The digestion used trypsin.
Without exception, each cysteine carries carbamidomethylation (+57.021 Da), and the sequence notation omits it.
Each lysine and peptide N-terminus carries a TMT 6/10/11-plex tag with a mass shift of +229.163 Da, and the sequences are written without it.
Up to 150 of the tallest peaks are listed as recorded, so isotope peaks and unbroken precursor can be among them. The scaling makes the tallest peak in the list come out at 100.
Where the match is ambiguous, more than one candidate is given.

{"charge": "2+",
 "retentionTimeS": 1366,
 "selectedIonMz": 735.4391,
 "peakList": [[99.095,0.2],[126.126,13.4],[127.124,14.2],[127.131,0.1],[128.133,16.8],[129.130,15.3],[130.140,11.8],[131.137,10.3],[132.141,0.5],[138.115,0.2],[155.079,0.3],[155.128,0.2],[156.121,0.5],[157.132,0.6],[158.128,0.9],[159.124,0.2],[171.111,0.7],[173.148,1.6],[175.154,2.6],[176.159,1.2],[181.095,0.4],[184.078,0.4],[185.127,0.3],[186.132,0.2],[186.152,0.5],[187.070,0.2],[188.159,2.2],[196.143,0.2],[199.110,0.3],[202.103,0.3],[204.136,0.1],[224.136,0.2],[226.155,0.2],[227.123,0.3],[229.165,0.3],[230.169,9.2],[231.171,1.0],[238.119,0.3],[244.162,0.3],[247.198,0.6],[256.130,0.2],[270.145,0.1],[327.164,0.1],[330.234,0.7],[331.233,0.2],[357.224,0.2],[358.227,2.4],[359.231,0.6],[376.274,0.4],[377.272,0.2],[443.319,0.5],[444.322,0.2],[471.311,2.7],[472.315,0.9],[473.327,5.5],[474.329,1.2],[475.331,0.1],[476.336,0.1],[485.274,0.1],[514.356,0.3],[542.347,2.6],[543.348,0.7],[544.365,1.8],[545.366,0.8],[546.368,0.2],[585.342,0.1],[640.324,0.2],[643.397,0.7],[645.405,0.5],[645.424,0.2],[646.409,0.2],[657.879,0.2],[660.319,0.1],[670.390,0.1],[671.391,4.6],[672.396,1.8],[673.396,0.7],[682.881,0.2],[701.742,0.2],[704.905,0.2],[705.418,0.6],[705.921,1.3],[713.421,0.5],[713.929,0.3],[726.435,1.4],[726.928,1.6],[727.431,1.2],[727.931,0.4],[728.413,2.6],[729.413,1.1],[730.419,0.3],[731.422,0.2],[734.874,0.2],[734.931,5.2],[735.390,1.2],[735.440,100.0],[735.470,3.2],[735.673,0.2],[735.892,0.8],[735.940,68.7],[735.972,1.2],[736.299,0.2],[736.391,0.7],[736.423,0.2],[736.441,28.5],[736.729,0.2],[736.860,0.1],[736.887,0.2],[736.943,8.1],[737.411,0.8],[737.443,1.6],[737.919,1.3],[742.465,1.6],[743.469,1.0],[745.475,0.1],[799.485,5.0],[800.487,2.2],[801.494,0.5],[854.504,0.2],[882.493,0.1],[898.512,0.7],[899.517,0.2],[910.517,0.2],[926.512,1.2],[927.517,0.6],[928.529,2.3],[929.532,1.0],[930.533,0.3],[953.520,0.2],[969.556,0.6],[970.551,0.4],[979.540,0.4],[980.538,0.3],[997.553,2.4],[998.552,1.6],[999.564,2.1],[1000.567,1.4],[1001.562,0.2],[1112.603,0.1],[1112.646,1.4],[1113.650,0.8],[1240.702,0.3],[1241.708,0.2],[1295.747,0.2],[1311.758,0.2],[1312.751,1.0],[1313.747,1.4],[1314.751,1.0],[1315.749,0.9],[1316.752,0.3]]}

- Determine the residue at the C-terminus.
  Lysine, symbol K.

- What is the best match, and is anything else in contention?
  1. QLAEGPTAPK, secure

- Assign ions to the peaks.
  reporter 126.13 | reporter 127.12 | reporter 127.13 | reporter 128.13 | reporter 129.13 | reporter 130.14 | reporter 131.14 | reporter isotope 132.14 | int(GP) 155.08 | int(LA-CO) 157.13 | int(LA) 185.13 | int(EG) 187.07 | intact tag 230.17 | intact tag isotope 231.17 | int(GPT-H2O) 238.12 | int(GPT) 256.13 | int(PTA) 270.15 | int(GPTA) 327.16 | a1 330.23 | b1 358.23 | b1 isotope 359.23 | y1 376.27 | a2 443.32 | a2 isotope 444.32 | b2 471.31 | b2 isotope 472.32 | y2 473.33 | y2 isotope 474.33 | y2 2nd isotope 475.33 | a3 514.36 | b3 542.35 | b3 isotope 543.35 | y3 544.37 | y3 isotope 545.37 | y3 2nd isotope 546.37 | a4 643.40 | y4 645.41 | y4 isotope 646.41 | b4 671.39 | b4 isotope 672.40 | b4 2nd isotope 673.40 | parent-H2O++ 726.44 | parent-NH3++ 726.93 | parent-NH3++ isotope 727.43 | parent-NH3++ 2nd isotope 727.93 | b5 728.41 | b5 isotope 729.41 | b5 2nd isotope 730.42 | b5 3rd isotope 731.42 | parent++ 735.44 | y5 742.47 | y5 isotope 743.47 | y6 799.49 | y6 isotope 800.49 | y6 2nd isotope 801.49 | a7 898.51 | a7 isotope 899.52 | y7-H2O 910.52 | b7 926.51 | b7 isotope 927.52 | y7 928.53 | y7 isotope 929.53 | y7 2nd isotope 930.53 | a8 969.56 | a8 isotope 970.55 | b8-H2O 979.54 | b8-H2O isotope 980.54 | b8 997.55 | b8 isotope 998.55 | y8 999.56 | y8 isotope 1000.57 | y8 2nd isotope 1001.56 | y9 1112.65 | y9 isotope 1113.65

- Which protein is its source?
  DUF1995 domain-containing protein (HaLaN_14477, A0A699ZF71, Haematococcus lacustris), residues 154 to 163.

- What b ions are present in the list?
  b1, b2, b3, b4, b5, b7 and b8.